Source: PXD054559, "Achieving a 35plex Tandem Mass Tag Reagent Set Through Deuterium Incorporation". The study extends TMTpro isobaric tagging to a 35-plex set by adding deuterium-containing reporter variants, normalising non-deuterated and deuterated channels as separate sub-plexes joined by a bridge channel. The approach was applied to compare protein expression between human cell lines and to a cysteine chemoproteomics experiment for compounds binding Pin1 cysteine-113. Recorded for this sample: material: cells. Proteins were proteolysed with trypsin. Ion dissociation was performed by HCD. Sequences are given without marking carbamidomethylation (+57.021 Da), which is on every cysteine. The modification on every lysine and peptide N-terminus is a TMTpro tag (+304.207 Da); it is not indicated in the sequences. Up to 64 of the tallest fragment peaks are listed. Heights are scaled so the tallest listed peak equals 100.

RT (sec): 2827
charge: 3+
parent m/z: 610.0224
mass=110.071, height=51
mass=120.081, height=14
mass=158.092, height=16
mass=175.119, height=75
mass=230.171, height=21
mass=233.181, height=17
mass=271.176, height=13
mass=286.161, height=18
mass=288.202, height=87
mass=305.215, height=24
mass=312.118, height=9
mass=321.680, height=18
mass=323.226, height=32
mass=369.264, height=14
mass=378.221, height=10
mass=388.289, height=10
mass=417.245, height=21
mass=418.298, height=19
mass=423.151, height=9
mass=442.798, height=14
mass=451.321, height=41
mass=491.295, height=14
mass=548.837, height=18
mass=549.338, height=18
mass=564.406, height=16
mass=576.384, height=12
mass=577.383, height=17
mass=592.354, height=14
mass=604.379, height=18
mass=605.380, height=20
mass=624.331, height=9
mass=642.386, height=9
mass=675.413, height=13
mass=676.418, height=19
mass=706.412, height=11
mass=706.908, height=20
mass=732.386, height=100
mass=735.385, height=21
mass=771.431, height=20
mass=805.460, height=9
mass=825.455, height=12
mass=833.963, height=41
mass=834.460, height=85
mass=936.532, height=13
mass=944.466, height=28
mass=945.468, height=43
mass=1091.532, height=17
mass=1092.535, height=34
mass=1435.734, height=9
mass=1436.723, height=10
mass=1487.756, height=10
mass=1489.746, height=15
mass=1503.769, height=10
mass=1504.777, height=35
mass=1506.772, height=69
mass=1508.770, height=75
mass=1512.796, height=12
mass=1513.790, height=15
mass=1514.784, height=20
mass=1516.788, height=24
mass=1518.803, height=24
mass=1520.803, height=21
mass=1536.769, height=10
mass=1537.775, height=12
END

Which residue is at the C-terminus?
Arginine, i.e. R.

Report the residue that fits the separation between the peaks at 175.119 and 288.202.
The step is 113.083; leucine or isoleucine (L/I) has residue mass 113.084 and matches it.

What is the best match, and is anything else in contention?
KFPDSVEELR [0.99]

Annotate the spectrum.
175.12 -> y1 +R; 288.20 -> y2 +L; 417.25 -> y3 +E; 732.39 -> y6 +SVE; 944.47 -> y8 +PD; 1091.53 -> y9 +F; 369.26 -> b1²⁺ +K; 442.80 -> b2²⁺ +F; 548.84 -> b4²⁺ +PD; 592.35 -> b5²⁺ +S; 706.41 -> b7²⁺ +VE; 158.09 -> y1-NH3; 271.18 -> y2-NH3; 120.08 -> F immonium; 305.22 -> tag ion; 549.34 -> b4²⁺ M+1